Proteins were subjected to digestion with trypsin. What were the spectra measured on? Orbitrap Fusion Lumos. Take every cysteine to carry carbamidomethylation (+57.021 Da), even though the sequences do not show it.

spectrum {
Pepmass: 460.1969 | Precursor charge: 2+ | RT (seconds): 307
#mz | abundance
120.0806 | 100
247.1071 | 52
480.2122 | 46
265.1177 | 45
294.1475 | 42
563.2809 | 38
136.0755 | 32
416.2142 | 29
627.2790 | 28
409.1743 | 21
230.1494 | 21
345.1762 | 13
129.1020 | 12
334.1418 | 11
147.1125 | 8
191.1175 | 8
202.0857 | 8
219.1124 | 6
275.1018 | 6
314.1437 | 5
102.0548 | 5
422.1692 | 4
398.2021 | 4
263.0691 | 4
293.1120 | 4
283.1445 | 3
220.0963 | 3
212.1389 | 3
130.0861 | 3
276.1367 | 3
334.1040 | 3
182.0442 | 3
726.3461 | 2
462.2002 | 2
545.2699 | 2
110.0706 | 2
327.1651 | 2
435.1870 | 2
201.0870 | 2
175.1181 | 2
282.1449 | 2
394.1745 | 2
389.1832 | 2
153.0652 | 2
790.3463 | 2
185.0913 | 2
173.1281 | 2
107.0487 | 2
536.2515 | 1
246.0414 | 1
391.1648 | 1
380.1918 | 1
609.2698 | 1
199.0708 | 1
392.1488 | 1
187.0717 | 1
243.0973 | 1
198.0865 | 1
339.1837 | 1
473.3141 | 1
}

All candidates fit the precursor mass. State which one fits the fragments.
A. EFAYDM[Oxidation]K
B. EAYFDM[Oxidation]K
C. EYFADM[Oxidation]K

The answer is C. For the b and y ions, the match counts are 4 for A, 5 for B and 8 for C.

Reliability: 99%
Matched peaks:
102.0548 a1
120.0806 F immonium
129.1020 y1-H2O
130.0861 y1-NH3
136.0755 Y immonium
147.1125 y1
187.0717 int. AD
191.1175 int. FA-CO
219.1124 int. FA
230.1494 y2-CH4SO
263.0691 int. DM[Oxidation]
265.1177 a2
275.1018 b2-H2O
276.1367 y2-H2O
282.1449 y5-CH4SO(2+)
293.1120 b2
294.1475 y2
314.1437 y5(2+)
334.1040 int. ADM[Oxidation]
334.1418 int. FAD
345.1762 y3-CH4SO
391.1648 y3-H2O
392.1488 y3-NH3
409.1743 y3
416.2142 y4-CH4SO
422.1692 b3-H2O
462.2002 y4-H2O
480.2122 y4
563.2809 y5-CH4SO
609.2698 y5-H2O
627.2790 y5
726.3461 y6-CH4SO
790.3463 y6